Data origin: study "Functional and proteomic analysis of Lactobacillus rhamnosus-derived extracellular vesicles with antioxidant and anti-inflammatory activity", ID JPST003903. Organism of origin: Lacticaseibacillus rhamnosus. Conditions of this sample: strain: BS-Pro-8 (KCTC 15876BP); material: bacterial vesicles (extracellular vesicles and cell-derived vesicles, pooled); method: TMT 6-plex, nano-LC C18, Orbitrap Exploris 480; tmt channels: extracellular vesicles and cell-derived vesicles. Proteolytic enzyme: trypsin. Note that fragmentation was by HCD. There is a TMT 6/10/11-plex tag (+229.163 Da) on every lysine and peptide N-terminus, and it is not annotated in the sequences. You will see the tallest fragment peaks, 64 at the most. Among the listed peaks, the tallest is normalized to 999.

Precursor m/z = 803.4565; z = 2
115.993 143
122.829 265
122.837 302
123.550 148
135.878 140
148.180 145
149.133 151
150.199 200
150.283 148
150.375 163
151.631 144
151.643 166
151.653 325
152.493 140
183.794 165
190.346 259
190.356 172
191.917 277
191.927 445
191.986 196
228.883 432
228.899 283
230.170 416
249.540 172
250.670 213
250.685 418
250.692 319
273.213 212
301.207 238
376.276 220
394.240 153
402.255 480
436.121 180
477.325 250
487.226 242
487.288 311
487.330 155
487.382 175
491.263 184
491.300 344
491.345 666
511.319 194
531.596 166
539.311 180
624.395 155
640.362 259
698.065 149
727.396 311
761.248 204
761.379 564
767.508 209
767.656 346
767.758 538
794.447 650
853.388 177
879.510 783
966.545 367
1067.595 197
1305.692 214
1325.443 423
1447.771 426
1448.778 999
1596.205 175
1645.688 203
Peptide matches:
1) ATHTSPASFTK (prob. 99%)
Modifications: only the fixed ones | Calculated monoisotopic mass: 1604.8928 Da | Cleavages seen: 8 of 10 | Taxon: Lacticaseibacillus rhamnosus | Precursor neutral mass: 1604.898 Da | Residues whose order the peaks leave open: P6-S8
Labelled peaks:
230.17,intact tag
273.21,a1
301.21,b1
376.28,y1
402.26,b2
477.33,y2
511.32,a3
539.31,b3
624.40,y3
640.36,b4
727.40,b5
794.45,parent-H2O^2+
879.51,y6
966.55,y7
1067.60,y8
1305.69,y10